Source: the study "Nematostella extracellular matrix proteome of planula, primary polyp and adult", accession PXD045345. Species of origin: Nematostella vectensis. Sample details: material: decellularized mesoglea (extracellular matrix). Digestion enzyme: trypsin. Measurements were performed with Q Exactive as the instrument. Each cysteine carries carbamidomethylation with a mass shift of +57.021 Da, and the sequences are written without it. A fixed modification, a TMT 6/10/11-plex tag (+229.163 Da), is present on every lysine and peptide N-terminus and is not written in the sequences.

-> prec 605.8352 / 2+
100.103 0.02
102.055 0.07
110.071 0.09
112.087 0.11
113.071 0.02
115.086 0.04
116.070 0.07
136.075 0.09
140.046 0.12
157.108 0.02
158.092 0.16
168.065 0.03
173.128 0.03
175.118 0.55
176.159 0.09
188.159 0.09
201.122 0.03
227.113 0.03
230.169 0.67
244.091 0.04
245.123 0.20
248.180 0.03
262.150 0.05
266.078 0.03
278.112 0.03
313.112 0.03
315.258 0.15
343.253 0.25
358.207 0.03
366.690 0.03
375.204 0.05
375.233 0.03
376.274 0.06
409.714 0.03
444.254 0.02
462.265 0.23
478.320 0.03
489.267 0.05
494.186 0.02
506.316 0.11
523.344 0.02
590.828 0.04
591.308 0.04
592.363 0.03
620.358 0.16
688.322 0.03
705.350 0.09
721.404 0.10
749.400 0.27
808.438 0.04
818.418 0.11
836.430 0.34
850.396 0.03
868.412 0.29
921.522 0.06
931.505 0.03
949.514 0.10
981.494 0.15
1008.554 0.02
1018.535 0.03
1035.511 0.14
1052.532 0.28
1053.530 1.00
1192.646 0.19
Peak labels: 102.055 -> imm E | 112.087 -> imm R-NH3 | 136.075 -> imm Y | 157.108 -> y1-H2O | 158.092 -> y1-NH3 | 173.128 -> internal SL-CO | 175.118 -> y1 | 201.122 -> internal SL | 230.169 -> cleaved tag | 244.091 -> internal NE | 245.123 -> y2-NH3 | 262.150 -> y2 | 278.112 -> internal YN | 315.258 -> a1 | 343.253 -> b1 | 358.207 -> y3-NH3 | 375.233 -> y3 | 444.254 -> y4-H2O | 462.265 -> y4 | 478.320 -> a2 | 494.186 -> internal YNES | 506.316 -> b2 | 591.308 -> y5 | 592.363 -> a3 | 620.358 -> b3 | 688.322 -> y6-NH3 | 705.350 -> y6 | 721.404 -> a4 | 749.400 -> b4 | 808.438 -> a5 | 818.418 -> b5-H2O | 836.430 -> b5 | 850.396 -> y7-H2O | 868.412 -> y7 | 921.522 -> a6 | 931.505 -> b6-H2O | 949.514 -> b6 | 1018.535 -> b7-H2O
Match: LYNESLSR
How sure: 99%
Modifications: only the fixed ones
Molecular formula: C50[13C]4H88N13[15N]O17
Monoisotopic mass: 1209.6556 Da
Matched intensity: 63%
Bonds covered: 7 of 7